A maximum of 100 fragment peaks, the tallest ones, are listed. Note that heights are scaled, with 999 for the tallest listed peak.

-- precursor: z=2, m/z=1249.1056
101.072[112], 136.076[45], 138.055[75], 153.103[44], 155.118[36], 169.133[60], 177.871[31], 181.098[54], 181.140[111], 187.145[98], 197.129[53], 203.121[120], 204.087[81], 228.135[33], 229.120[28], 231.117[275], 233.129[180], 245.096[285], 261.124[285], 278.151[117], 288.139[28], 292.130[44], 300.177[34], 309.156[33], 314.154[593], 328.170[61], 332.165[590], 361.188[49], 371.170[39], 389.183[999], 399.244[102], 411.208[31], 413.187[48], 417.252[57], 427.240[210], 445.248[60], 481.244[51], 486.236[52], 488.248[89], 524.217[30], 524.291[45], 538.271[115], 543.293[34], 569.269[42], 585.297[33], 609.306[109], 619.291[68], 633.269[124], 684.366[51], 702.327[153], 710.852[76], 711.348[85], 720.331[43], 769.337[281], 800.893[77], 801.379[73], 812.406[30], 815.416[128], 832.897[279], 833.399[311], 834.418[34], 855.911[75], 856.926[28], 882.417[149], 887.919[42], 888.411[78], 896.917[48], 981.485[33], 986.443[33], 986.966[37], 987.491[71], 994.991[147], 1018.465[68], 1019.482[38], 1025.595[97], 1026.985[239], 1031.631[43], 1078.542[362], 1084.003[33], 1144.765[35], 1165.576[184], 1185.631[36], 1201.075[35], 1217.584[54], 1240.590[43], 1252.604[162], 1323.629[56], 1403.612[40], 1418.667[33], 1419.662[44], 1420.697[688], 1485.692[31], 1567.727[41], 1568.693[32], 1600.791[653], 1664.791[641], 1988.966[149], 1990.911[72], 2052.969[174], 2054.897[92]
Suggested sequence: VMTIPYQPM(+15.99)PASSPVIC(+57.02)AGGQDR(+6.02) - confident, 99%
Formula: C100[13C]6H171N29O34S3; Mass error: +2.4 ppm; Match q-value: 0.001; Observed mass: 2496.197 Da; Residues the ladder does not order: V1-M2, P5-Y6, G20-D22
Peak identities: 181.140 y(1), 481.244 y(4), 538.271 y(5), 609.306 y(6), 769.337 y(7), 882.417 y(8), 981.485 y(9), 1078.542 y(10), 1165.576 y(11), 1252.604 y(12), 1323.629 y(13), 1420.697 y(14), 710.852 y(14) 2+, 1567.727 y(15), 1664.791 y(16), 832.897 y(16) 2+, 896.917 y(17) 2+, 2052.969 y(19), 1026.985 y(19) 2+, 231.117 b(2), 332.165 b(3), 445.248 b(4), 1419.662 b(13), 1600.791 y(16)-CH4SO, 800.893 y(16)-CH4SO 2+, 887.919 y(17)-H2O 2+, 888.411 y(17)-NH3 2+, 1988.966 y(19)-CH4SO, 994.991 y(19)-CH4SO 2+, 1018.465 y(19)-NH3 2+, 314.154 b(3)-H2O, 427.240 b(4)-H2O, 524.291 b(5)-H2O, 815.416 b(7)-H2O, 203.121 a(2), 417.252 a(4), 1240.590 prec-NH3 2+, 169.133 internal PV-CO, 197.129 internal PV, 233.129 internal PY-CO, 245.096 internal PM(+15.99), 261.124 internal PY, 292.130 internal YQ, 389.183 internal PYQ, 413.187 internal PM(+15.99)PA, 486.236 internal PYQP, 633.269 internal PYQPM(+15.99), 101.072 immonium Q, 136.076 immonium Y, 711.348 y(14) 2+ 13C, 833.399 y(16) 2+ 13C

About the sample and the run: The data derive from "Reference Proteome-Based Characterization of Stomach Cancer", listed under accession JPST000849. The origin of the sample is Homo sapiens. Recorded for this sample: strain: SNU-5; material: cells; health: stomach cancer; fraction: fraction 7. Protease used: trypsin. The fragmentation method was HCD, and the measurements were made on Q Exactive.